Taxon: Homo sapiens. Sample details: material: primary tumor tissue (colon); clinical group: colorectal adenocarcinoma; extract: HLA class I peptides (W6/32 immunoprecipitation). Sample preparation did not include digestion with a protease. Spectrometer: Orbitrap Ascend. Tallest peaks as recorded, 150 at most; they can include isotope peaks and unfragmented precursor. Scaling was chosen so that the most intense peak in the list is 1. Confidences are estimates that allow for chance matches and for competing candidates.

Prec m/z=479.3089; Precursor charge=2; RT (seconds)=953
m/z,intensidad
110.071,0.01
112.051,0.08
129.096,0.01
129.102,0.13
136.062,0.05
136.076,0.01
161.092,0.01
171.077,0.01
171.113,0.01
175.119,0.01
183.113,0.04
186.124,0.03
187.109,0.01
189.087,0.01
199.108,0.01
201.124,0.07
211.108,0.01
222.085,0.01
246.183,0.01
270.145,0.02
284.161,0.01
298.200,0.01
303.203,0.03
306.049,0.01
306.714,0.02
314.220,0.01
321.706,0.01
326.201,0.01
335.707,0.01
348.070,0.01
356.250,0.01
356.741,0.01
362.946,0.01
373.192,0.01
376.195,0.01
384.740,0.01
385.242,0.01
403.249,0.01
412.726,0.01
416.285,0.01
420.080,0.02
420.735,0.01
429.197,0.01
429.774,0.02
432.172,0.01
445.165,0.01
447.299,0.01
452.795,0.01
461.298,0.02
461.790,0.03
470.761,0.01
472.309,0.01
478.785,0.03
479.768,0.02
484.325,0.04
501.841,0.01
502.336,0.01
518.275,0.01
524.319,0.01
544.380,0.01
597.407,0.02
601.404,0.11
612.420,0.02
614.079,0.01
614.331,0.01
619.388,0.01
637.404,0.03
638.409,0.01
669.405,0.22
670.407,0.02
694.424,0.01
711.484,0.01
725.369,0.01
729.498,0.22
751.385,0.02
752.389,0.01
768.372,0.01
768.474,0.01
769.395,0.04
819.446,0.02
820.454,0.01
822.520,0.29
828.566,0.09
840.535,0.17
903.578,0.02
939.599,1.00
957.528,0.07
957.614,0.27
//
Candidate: EVKGKIGKV
Confidence: 0.99
Elemental formula: C43H80N12O12
Intensity explained: 36%
Bonds covered: 8 of 8
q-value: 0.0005
From protein: Ras association domain-containing protein 8 (RASSF8, Q8NHQ8)
Residues: 290-298
Residues the ladder does not order: none
Explained peaks:
y2 246.183
y3 303.203
y4 416.285
y5 544.380
y6 601.404
y7 729.498
y8 828.566
b8 840.535
y7-NH3(2+) 356.741
b2-H2O 211.108
b4-NH3(2+) 199.108
b5-H2O 524.319
b6-H2O 637.404
b7-H2O 694.424
b8-H2O 822.520
a2 201.124
precursor 957.614
int(KGK) 314.220
b6-H2O iso1 638.409